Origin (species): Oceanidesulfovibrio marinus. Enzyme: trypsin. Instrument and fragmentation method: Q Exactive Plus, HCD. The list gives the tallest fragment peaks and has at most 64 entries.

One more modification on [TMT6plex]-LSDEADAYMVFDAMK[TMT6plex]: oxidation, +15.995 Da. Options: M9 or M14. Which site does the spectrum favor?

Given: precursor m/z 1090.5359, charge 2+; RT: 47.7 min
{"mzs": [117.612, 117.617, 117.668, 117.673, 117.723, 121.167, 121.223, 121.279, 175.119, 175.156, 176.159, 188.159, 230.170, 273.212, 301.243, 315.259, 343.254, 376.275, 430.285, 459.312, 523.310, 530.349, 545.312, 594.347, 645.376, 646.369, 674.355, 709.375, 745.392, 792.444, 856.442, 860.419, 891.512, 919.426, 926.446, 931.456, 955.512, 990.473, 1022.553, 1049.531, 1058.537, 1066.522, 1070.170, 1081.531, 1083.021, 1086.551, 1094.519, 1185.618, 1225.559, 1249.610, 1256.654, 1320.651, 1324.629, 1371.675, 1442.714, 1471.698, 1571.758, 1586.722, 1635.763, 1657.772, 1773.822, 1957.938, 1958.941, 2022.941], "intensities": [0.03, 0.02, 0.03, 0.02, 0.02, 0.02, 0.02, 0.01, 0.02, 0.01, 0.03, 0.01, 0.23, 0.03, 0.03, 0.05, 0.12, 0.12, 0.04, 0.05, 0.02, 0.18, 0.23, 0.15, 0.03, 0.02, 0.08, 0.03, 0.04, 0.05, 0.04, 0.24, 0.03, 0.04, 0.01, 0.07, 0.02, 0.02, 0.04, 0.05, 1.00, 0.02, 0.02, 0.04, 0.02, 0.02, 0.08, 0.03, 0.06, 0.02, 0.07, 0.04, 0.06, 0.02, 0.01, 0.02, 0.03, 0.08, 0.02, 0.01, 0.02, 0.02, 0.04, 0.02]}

The modification is on M14: [TMT6plex]-LSDEADAYMVFDAM[Oxidation]K[TMT6plex]. y3 at 594.347, b9 at 1225.559 and b12 at 1586.722 will fit M14 but will not fit M9.

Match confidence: very strong
Ion assignments: 1058.537 is parent-CH4SO 2+; 860.419 is b6; 230.170 is cleaved tag; 545.312 is b3; 530.349 is y3-CH4SO; 594.347 is y3; 376.275 is y1; 343.254 is b1; 1586.722 is b12; 1094.519 is b8; 674.355 is b4; 931.456 is b7; 1256.654 is y9-CH4SO; 1225.559 is b9; 1324.629 is b10; 315.259 is a1; 792.444 is y5-CH4SO; 459.312 is y2-CH4SO; 1081.531 is parent-H2O 2+; 745.392 is b5; 430.285 is b2; 856.442 is y5; 1022.553 is y7-CH4SO; 1320.651 is y9; 891.512 is y6-CH4SO; 645.376 is y4-CH4SO; 709.375 is y4; 1185.618 is y8-CH4SO; 1571.758 is y12-CH4SO; 523.310 is y2; 1086.551 is y7; 955.512 is y6; 1371.675 is y10-CH4SO; 1471.698 is b11; 1773.822 is y14-CH4SO; 1066.522 is a8; 1249.610 is y8; 1635.763 is y12; 1657.772 is b13; 1442.714 is y11-CH4SO